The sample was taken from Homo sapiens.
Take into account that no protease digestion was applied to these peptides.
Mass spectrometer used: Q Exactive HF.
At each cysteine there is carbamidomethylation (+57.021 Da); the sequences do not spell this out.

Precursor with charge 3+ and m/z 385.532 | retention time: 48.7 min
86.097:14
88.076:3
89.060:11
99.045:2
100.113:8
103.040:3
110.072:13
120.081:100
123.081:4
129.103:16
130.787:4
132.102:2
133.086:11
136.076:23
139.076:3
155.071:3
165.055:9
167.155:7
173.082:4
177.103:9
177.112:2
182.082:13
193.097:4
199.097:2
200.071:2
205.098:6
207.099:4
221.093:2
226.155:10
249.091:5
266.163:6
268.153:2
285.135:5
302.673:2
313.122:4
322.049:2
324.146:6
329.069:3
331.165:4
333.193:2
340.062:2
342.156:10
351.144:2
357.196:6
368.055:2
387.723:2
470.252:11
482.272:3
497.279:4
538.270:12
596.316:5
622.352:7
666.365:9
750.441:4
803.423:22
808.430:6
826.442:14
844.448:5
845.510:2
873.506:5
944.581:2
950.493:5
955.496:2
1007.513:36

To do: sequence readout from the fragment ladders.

Taking the precursor at m/z 385.532 with its charge of 3+, we get a neutral mass of 1153.574 Da.

We read the y series from the C-terminus, starting from water plus a proton (19.018):
y1 182.082: +163.064 = Y
y2 313.122: +131.040 = M
y4 538.270: +225.148 = possibly K + P (order not shown)
y5 666.365: +128.095 = K
y6 803.423: +137.058 = H
y7 950.493: +147.070 = F
y8 1007.513: +57.020 = G
Subtract the last y ion from the whole peptide (MH+): 147.07 = F

Partial sequence: FGFHK[225.148 Da]MY.

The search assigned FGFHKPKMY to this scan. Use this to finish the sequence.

225.148 Da is PK, whose residues add up to 225.148.
The peptide's calculated mass is 1153.574 Da.

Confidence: 99%
Marked peaks:
110.072  immonium H
120.081  immonium F
136.076  immonium Y
177.103  a2
182.082  y1
205.098  b2
226.155  internal-KP
266.163  internal-HK
285.135  internal-FH
313.122  y2
342.156  internal-GFH
357.196  internal-PKM
470.252  internal-GFHK
538.270  y4
666.365  y5
803.423  y6
950.493  y7
955.496  b8-H2O
1007.513  y8